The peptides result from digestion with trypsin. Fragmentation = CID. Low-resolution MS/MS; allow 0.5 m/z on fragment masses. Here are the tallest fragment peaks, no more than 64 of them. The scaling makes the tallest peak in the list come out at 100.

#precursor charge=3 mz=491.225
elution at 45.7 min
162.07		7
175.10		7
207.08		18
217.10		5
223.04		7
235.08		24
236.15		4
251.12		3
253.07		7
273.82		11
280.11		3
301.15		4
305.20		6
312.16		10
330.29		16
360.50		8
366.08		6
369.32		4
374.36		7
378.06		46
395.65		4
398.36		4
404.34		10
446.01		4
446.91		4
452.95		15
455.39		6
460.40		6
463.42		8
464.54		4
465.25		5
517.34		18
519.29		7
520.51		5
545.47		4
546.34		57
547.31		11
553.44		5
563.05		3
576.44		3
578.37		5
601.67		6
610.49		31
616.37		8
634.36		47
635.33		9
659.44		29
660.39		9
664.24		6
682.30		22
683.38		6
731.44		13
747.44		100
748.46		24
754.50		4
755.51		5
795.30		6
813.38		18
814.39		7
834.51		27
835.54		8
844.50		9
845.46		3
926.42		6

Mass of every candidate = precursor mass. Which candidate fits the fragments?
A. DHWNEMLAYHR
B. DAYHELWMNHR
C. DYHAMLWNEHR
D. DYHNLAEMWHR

Candidate A.

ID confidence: 99%
Assignments:
175.10	y1
235.08	b2-H2O
253.07	b2
273.82	y4(2+)
312.16	y2
330.29	y5(2+)
452.95	y10(3+)
460.40	y7(2+)
517.34	y8(2+)
546.34	y4
547.31	y4 13C
610.49	y9(2+)
659.44	y5
660.39	y5 13C
682.30	b5
683.38	b5 13C
795.30	b6-H2O
813.38	b6
814.39	b6 13C
926.42	b7